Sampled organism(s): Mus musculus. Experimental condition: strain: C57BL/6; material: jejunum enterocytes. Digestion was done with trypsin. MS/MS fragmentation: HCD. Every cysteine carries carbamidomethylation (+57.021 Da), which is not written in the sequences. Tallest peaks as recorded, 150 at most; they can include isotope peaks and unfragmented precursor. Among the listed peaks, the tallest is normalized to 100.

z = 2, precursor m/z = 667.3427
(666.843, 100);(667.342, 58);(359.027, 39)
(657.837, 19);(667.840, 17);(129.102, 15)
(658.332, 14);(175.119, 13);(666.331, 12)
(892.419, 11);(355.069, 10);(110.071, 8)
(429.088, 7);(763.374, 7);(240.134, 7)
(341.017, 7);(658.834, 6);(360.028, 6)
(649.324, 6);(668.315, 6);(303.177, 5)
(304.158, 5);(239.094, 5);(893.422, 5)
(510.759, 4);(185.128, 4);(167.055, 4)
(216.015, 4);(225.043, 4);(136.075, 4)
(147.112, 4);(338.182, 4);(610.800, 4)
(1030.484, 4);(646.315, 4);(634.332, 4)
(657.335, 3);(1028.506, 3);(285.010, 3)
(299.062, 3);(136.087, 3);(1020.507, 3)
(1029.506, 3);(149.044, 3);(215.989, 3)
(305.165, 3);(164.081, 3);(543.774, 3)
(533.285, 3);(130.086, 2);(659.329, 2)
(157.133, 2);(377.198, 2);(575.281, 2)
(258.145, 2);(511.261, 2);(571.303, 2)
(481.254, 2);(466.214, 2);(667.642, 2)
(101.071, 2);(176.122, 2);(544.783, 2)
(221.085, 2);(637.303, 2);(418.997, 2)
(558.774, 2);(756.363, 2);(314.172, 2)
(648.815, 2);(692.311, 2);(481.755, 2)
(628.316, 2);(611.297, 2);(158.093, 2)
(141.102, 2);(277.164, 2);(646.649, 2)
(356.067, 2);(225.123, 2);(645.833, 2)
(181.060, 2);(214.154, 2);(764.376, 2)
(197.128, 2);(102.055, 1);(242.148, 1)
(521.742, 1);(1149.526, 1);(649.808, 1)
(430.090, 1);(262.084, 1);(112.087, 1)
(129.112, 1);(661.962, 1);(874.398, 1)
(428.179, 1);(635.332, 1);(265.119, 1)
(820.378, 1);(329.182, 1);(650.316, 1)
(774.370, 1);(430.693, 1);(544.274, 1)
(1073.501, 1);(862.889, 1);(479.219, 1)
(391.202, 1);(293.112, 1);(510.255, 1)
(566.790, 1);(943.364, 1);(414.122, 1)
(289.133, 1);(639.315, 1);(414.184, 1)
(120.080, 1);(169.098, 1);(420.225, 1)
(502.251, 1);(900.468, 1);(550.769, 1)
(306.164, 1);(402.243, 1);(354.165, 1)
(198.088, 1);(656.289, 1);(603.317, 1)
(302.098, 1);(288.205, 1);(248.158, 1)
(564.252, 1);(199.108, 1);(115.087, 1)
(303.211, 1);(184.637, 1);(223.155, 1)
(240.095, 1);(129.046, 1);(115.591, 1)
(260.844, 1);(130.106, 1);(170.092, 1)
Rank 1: LAEKEETGVAMR, probability 0.99
Modifications: none
Theoretical neutral mass: 1332.6708 Da
Explained intensity: 28%
From protein: Protein-glutamine gamma-glutamyltransferase 2 (Tgm2, P21981)
Species: Mus musculus
Peak identities:
175.12 y1
377.20 y3
533.29 y5
634.33 y6
763.37 y7
892.42 y8
1020.51 y9
510.76 y9 2+
575.28 y10 2+
610.80 y11 2+
185.13 b2
314.17 b3
571.30 b5
158.09 y1-NH3
289.13 y2-NH3
502.25 y9-NH3 2+
157.13 a2
667.34 parent 2+
240.13 int. TGV-H2O
258.15 int. TGV
329.18 int. AEK
102.06 Imm-E
112.09 Imm-R-NH3
129.11 Imm-R
176.12 y1 13C
511.26 y9 2+ 13C
611.30 y11 2+ 13C
635.33 y6 13C
667.84 parent 2+ 13C
764.38 y7 13C
893.42 y8 13C